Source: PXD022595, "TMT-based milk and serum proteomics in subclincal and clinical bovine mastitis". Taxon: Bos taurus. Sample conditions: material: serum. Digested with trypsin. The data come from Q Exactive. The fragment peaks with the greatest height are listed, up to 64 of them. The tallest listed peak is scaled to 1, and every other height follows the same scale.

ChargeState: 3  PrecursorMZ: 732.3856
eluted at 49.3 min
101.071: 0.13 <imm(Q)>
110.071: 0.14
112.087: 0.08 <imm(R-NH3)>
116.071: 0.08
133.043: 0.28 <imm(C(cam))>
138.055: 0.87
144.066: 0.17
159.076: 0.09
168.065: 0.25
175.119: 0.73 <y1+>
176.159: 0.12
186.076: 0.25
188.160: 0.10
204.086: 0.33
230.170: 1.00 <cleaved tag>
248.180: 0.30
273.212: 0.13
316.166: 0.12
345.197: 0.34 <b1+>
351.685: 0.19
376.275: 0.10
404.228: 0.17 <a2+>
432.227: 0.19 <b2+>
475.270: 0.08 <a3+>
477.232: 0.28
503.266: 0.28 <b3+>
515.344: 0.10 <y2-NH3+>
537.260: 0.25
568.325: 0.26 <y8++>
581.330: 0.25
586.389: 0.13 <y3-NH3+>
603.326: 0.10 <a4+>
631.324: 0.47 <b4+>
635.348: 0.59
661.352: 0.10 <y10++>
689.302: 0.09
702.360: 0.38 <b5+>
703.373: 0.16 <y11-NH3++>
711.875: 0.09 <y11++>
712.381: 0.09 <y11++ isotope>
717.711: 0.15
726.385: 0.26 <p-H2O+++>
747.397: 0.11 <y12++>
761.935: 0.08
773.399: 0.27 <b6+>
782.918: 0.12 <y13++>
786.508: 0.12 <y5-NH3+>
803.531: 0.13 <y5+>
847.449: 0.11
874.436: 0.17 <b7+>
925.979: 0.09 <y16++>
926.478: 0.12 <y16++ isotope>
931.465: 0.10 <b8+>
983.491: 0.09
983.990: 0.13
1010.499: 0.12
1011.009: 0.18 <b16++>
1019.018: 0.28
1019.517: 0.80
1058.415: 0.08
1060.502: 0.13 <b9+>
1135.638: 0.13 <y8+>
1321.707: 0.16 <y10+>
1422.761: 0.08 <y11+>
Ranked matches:
#1 [+229.1629]-DSAQAATGEC[+57.0215]TATVAK[+229.1629]R (confidence 99%)
PTMs: a TMT 6/10/11-plex tag on the N-terminus, carbamidomethylation on C10 and a TMT 6/10/11-plex tag on K16
Formula: C84[13C]8H157N25[15N]2O32S
Intensity explained: 53%
Bond coverage: 11 of 16
Protein match: Kininogen-1 (KNG1, P01044)
Position in protein: 97-113
Taxon: Bos taurus